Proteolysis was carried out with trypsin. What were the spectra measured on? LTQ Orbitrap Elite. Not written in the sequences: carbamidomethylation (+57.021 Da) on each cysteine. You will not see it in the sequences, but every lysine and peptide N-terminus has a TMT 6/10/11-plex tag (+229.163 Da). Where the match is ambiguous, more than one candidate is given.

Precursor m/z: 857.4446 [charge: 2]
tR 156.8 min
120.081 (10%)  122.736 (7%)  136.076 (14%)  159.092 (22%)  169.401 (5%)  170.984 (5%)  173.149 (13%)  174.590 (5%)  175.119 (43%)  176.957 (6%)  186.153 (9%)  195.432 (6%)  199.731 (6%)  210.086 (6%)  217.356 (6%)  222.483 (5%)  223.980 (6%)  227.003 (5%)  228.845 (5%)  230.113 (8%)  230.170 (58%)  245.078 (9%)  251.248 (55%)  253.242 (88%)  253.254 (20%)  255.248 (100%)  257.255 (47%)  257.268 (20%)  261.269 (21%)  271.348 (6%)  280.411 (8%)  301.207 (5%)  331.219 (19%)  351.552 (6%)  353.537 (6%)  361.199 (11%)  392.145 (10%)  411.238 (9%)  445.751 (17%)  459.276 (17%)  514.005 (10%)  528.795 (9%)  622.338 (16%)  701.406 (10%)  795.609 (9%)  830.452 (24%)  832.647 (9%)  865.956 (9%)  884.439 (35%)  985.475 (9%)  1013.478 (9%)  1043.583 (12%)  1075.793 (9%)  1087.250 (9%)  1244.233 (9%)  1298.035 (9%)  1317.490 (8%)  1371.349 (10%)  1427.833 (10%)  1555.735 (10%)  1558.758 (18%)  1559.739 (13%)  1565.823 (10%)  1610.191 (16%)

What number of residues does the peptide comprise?
The peptide has 11 residues.

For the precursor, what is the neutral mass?
Applying (m/z − 1.00728) × 2 yields 1712.875 Da.

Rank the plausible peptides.
TQYFDELNLWR - 0.99

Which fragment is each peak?
y1 at 175.119 | y2 at 361.199 | y5 at 701.406 | y6 at 830.452 | b1 at 331.219 | b2 at 459.276 | b3 at 622.338 | b5 at 884.439 | b6 at 1013.478 | int. FDE at 392.145 | imm F at 120.081 | imm Y at 136.076 | imm W at 159.092 | intact tag at 230.170

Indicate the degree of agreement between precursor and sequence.
The m/z calculates to 857.4435, so the error is +1.2 ppm.

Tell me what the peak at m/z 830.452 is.
The signal at m/z 830.452 corresponds to y6, namely the last 6 residues (ELNLWR), charge 1+.

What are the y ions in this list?
y1, y2, y5 and y6.

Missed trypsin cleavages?
Missed sites: 0.